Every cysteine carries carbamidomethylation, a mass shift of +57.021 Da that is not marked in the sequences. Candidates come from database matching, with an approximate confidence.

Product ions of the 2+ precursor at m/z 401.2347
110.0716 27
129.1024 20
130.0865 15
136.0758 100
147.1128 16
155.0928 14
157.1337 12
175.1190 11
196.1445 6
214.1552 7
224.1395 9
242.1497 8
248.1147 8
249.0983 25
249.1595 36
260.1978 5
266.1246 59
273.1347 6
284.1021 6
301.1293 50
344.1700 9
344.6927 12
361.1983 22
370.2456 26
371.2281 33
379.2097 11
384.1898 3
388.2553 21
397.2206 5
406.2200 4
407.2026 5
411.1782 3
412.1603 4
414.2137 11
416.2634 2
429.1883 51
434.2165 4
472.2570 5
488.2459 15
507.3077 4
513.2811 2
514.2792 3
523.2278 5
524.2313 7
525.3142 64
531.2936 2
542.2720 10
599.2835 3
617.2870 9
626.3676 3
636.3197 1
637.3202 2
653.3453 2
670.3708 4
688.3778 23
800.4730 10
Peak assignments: 147.1128 [y(1)], 260.1978 [y(2)], 388.2553 [y(4)], 301.1293 [b(2)], 414.2137 [b(3)], 542.2720 [b(5)], 129.1024 [y(1)-H2O], 130.0865 [y(1)-NH3], 370.2456 [y(4)-H2O], 371.2281 [y(4)-NH3], 273.1347 [a(2)], 514.2792 [a(5)], 242.1497 [int LGA], 110.0716 [imm H], 136.0758 [imm Y]
Leading candidate: HYLGALK, probability 50%; else LYHALGK, probability 10%; else another sequence or form, probability 40%
Precursor neutral mass: 800.455 Da

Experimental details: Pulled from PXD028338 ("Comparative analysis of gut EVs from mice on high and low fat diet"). Sample from Mus musculus. Recorded for this sample: material: small intestine-derived extracellular vesicles; treatment: high-fat diet; extract: ultracentrifugation and sucrose cushion EV pellet. Digestion of the proteins employed trypsin. Mass spectrometer used: Q Exactive HF.